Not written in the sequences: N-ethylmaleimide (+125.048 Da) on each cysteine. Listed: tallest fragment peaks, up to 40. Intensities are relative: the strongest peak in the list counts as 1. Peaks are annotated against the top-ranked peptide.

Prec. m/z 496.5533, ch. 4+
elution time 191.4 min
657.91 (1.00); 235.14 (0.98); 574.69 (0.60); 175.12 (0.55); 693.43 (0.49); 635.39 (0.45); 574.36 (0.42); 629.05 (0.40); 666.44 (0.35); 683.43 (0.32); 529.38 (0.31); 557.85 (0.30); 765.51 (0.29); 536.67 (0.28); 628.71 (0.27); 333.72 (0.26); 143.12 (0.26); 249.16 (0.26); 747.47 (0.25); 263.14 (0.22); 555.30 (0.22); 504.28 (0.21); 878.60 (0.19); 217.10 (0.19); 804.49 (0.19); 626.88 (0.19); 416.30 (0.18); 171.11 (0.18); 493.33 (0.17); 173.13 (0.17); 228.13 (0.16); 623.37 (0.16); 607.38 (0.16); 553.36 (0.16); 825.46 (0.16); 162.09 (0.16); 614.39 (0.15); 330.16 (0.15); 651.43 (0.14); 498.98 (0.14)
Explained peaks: 175.12: y1, 416.30: y3, 529.38: y4, 666.44: y5, 333.72: y5^2+, 765.51: y6, 878.60: y7, 626.88: y10^2+, 683.43: y11^2+, 747.47: y12^2+, 804.49: y13^2+, 536.67: y13^3+, 574.36: y14^3+, 628.71: y15^3+, 263.14: b2, 651.43: y11-CH4SO^2+, 235.14: a2, 228.13: internal LN, 574.69: y14^3+ isotope, 629.05: y15^3+ isotope
Leading candidate: VYLNKLNM[+15.9949]ILVHILKR [0.99]
Modifications: oxidation on M8 | Elemental formula: C92H159N25O21S | Calculated mass: 1982.1863 Da | Precursor error: -1.1 ppm | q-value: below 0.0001 | Protein match: Exportin-1 (emb, Q9TVM2) | Position in protein: 122-137 | Taxon: Drosophila melanogaster | Order taken from the database: N7-I9, L14-K15

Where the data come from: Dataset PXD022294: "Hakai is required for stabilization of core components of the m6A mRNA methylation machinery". The sample was prepared from Drosophila melanogaster. Sample details: strain: S2R+; material: cells; genotype: control knockdown (lacZ dsRNA). Protein cleavage by trypsin. Recorded with HCD fragmentation (instrument: Q Exactive Plus).